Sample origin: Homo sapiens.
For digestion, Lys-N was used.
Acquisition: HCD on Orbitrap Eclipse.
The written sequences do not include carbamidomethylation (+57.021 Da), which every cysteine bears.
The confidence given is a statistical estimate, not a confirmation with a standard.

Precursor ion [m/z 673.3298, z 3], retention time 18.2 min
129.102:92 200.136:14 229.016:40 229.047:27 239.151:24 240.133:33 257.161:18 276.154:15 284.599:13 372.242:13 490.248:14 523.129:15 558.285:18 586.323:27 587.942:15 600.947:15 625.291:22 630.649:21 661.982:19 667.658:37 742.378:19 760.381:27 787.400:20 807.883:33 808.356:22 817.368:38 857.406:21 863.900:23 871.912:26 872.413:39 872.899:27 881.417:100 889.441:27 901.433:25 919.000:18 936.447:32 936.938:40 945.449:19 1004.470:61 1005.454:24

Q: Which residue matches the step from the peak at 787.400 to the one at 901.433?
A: Between the peaks lies a gap of 114.033, matching asparagine (N), for which the residue mass is 114.043.

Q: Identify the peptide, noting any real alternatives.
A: KQKGSEENLDEAREQKE
Probability correct: 0.99
Other contenders: none in contention

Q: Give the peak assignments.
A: b2-H2O+ at 239.151, b2-NH3+ at 240.133, b2+ at 257.161, y2+ at 276.154, p-NH3+++ at 667.658, y6-H2O+ at 742.378, y6+ at 760.381, b7+ at 787.400, b14++ at 807.883, y14-H2O++ at 808.356, y14++ at 817.368, b15++ at 871.912, y7-NH3+ at 872.413, y15-NH3++ at 872.899, y15++ at 881.417, y7+ at 889.441, b8+ at 901.433, y16-H2O++ at 936.447, y16-NH3++ at 936.938, y16++ at 945.449, y8+ at 1004.470

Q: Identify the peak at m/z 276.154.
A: Ion y2+ is the peak at m/z 276.154: the last 2 residues (KE), charge 1+.

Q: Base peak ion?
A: The identity of the m/z 881.417 peak is y15++: the last 15 residues (KGSEENLDEAREQKE), charge 2+.